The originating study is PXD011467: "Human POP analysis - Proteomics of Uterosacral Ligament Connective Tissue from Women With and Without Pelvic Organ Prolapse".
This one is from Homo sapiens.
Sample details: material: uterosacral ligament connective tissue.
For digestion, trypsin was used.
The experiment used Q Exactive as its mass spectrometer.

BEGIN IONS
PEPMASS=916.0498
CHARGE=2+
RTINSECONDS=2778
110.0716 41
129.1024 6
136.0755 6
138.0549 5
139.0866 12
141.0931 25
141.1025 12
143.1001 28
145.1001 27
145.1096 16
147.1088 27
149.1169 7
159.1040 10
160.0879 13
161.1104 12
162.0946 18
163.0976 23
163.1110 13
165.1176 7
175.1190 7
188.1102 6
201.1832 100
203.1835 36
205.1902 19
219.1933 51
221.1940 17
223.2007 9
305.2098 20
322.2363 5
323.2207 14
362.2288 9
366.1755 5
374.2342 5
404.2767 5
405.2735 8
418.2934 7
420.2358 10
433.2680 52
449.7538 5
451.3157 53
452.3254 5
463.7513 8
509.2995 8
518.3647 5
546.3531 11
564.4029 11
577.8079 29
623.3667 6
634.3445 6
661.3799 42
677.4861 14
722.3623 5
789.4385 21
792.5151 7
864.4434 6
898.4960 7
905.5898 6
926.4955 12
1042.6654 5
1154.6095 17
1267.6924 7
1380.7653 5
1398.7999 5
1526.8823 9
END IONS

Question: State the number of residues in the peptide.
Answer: Residues: 10.

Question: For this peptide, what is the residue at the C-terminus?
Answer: Lysine (K)

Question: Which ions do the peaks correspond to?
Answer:
110.0716  imm. H
305.2098  whole tag
366.1755  int. HLD
405.2735  a1
433.2680  b1
451.3157  y1
463.7513  b5++
518.3647  a2
546.3531  b2
564.4029  y2
577.8079  b7++
634.3445  b8++
661.3799  b3
677.4861  y3
789.4385  b4
792.5151  y4
898.4960  a5
905.5898  y5
926.4955  b5
1042.6654  y6
1154.6095  b7
1267.6924  b8
1380.7653  b9
1398.7999  y9

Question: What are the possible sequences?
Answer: [iTRAQ8plex]-QLDQHLDLLK[iTRAQ8plex]
Assignment confidence: confident

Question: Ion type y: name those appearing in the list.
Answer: y1, y2, y3, y4, y5, y6 and y9.

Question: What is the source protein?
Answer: Laminin subunit beta-2 (LAMB2, P55268), residues 1313 to 1322.

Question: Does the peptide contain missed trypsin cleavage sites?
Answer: None present.

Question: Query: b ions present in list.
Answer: b1, b2, b3, b4, b5, b7, b8 and b9.